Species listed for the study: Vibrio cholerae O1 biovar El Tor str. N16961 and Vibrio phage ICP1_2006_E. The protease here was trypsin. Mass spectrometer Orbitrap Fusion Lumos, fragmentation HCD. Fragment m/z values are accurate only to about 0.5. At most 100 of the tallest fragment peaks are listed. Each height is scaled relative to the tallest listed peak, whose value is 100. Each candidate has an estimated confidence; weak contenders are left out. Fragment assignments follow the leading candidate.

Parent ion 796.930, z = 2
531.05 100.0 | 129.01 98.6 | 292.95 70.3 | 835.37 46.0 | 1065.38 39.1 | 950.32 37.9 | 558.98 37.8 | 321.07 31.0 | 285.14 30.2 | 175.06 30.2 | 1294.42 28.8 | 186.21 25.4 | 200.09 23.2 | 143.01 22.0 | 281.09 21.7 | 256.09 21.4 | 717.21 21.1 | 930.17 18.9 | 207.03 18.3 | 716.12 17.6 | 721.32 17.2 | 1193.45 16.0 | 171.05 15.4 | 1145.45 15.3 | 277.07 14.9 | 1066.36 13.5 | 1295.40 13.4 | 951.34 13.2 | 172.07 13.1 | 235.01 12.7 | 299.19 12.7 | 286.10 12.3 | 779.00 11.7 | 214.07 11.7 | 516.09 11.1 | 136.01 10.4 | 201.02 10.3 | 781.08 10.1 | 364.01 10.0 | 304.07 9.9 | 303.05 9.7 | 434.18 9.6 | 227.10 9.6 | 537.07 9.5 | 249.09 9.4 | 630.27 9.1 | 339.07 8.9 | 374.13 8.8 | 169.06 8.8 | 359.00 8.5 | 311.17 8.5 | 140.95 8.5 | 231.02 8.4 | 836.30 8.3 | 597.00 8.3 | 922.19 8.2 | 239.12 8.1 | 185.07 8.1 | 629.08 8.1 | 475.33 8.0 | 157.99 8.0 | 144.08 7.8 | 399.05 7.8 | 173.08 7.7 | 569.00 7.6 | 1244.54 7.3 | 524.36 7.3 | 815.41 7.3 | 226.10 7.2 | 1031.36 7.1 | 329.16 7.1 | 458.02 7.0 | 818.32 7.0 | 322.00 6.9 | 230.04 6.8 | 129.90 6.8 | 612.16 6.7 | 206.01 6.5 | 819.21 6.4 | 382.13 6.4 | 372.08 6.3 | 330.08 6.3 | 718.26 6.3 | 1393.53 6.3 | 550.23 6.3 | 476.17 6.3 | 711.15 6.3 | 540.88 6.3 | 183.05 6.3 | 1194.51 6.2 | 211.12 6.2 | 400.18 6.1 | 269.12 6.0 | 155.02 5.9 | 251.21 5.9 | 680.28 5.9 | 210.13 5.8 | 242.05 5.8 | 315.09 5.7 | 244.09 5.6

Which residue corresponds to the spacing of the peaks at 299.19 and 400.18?
A gap of 100.99 fits threonine (T), residue mass 101.05.

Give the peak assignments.
* 175.06 = y(1) +R
* 550.23 = y(4) +LVY
* 721.32 = y(6) +GN
* 835.37 = y(7) +N
* 950.32 = y(8) +D
* 1065.38 = y(9) +D
* 1193.45 = y(10) +K
* 1294.42 = y(11) +T
* 1393.53 = y(12) +V
* 200.09 = b(2) +AK
* 299.19 = b(3) +V
* 400.18 = b(4) +T
* 157.99 = y(1)-NH3
* 321.07 = y(2)-NH3
* 818.32 = y(7)-NH3
* 183.05 = b(2)-NH3
* 281.09 = b(3)-H2O
* 382.13 = b(4)-H2O
* 372.08 = a(4)
* 136.01 = Y immonium
* 836.30 = y(7) iso1
* 951.34 = y(8) iso1
* 1066.36 = y(9) iso1
* 1194.51 = y(10) iso1
* 1295.40 = y(11) iso1

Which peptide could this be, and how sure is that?
AKVTKDDNGNLVYR
Assignment confidence: confident

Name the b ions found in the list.
b2, b3 and b4.